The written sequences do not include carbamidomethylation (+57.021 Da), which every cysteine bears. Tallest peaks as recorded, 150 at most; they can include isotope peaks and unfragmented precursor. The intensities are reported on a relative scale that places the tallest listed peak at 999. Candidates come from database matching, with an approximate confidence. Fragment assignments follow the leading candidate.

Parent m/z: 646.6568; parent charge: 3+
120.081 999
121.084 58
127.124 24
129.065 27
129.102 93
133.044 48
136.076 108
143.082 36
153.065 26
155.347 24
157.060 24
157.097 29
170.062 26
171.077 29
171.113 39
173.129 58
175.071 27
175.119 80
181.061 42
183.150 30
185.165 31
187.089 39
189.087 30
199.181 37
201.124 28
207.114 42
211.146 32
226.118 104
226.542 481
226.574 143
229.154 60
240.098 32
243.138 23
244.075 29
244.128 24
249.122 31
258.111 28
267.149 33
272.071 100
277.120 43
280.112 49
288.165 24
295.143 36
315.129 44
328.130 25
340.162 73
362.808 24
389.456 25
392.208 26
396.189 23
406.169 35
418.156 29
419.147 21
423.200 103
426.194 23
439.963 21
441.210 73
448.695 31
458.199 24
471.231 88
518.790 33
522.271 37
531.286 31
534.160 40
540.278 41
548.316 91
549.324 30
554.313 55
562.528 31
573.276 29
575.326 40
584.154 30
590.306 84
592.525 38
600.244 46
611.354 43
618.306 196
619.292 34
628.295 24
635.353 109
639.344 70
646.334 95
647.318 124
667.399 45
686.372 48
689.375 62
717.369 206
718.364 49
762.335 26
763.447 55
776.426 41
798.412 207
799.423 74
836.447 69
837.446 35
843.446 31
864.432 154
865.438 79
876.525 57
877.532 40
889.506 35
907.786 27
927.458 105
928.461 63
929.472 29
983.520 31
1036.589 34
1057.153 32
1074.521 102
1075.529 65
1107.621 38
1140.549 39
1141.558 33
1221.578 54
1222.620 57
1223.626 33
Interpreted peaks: 175.119 = y1 +R | 548.316 = y4 +PLY | 635.353 = y5 +S | 798.412 = y6 +Y | 927.458 = y7 +E | 1074.521 = y8 +F | 1221.578 = y9 +F | 471.231 = b4 | 618.306 = b5 +F | 717.369 = b6 +V | 864.432 = b7 +F | 1140.549 = b9 +FE | 531.286 = y4-17 | 340.162 = b3-17 | 590.306 = a5 | 689.375 = a6 | 836.447 = a7 | 183.150 = internal PL-28 | 211.146 = internal PL | 249.122 = internal FE-28 | 267.149 = internal FF-28 | 277.120 = internal FE | 295.143 = internal FF | 315.129 = internal AEN | 120.081 = imm(F) | 136.076 = imm(Y) | 121.084 = imm(F) iso1 | 549.324 = y4 iso1 | 837.446 = a7 iso1 | 865.438 = b7 iso1 | 928.461 = y7 iso1 | 929.472 = y7 iso2 | 1075.529 = y8 iso1 | 1141.558 = b9 iso1
Best candidate: RAENFVFFEYSPLYR
Match probability: 99%
Other contenders: none
Elemental formula: C93H128N22O24
Intensity explained: 47%
Backbone bonds with an ion: 9 of 14
Protein: Nucleoside-diphosphate sugar epimerase (CBS1_04180, A0ABX5QRD4)
Protein positions: 6-20
Order not fixed by the main ion series: R1-N4, P12-Y14

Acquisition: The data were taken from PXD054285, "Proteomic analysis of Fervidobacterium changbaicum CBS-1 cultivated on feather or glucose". The sample was sourced from Fervidobacterium changbaicum. The sample: strain: CBS-1; genome: CP026721. Enzymatic digestion was performed using trypsin. The instrument used was Orbitrap Exploris 480.